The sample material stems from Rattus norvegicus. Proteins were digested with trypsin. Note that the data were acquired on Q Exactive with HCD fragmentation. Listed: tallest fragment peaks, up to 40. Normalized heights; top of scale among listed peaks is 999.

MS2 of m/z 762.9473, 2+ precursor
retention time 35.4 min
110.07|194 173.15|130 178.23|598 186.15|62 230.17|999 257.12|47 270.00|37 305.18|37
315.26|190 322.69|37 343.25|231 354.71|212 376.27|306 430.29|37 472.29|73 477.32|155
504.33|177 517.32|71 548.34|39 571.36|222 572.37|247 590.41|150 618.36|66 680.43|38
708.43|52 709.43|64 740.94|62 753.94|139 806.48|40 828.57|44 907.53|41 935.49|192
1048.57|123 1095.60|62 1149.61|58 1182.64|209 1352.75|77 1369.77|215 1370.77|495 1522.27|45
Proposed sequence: (tmt)-ISSTTSELTK(tmt)
Certainty: very strong
Also possible: none
Mods: a TMT 6/10/11-plex tag on the N-terminus and a TMT 6/10/11-plex tag on K10; Formula: C60[13C]8H119N13[15N]2O23; Monoisotopic mass: 1523.8812 Da; Error: -0.8 ppm
Fragment assignments:
- tag ion, 230.17
- a1, 315.26
- b1, 343.25
- y1, 376.27
- b2, 430.29
- y2, 477.32
- b3, 517.32
- y3, 590.41
- b4, 618.36
- p-18^2, 753.94
- y5, 806.48
- y6, 907.53
- b7, 935.49
- b8, 1048.57
- y8, 1095.60
- b9, 1149.61
- y9, 1182.64